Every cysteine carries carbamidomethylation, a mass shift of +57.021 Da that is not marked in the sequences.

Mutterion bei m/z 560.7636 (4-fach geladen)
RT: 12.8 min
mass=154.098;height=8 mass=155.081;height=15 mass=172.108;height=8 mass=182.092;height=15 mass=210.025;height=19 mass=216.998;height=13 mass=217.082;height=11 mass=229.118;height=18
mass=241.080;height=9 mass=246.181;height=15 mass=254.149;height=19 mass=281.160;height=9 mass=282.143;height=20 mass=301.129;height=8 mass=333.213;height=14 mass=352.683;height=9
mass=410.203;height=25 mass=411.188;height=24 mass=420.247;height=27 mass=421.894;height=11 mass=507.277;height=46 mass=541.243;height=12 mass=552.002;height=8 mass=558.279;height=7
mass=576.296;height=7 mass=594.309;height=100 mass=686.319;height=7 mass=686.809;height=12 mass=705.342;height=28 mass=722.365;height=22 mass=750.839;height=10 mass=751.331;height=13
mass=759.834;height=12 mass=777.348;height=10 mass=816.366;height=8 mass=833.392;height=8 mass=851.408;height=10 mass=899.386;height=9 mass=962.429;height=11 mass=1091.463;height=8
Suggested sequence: QAVEMKNDKSEEEQSSSSVK
Probability: 0.90
Other contenders: none close
Modifications: none | Elemental formula: C89H150N26O39S | Calculated mass: 2239.0274 Da | Intensity explained: 78% | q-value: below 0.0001 | Measured neutral mass: 2239.025 Da | Residues whose order the peaks leave open: Q1-K6, N7-E12, V19-K20
Labelled peaks:
  246.18 y2
  333.21 y3
  420.25 y4
  507.28 y5
  594.31 y6
  722.37 y7
  851.41 y8
  777.35 y14++
  759.83 b13++
  576.30 y6-H2O
  705.34 y7-NH3
  352.68 y7-H2O++
  833.39 y8-H2O
  182.09 b2-H2O
  281.16 b3-H2O
  282.14 b3-NH3
  410.20 b4-H2O
  411.19 b4-NH3
  541.24 b5-H2O
  899.39 b8-NH3
  686.32 b12-H2O++
  686.81 b12-NH3++
  750.84 b13-H2O++
  751.33 b13-NH3++
  172.11 a2
  217.08 internal SE
  229.12 internal VE

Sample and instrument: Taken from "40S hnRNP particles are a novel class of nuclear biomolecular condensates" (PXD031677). Organism(s): Homo sapiens. Protease for the digest: trypsin.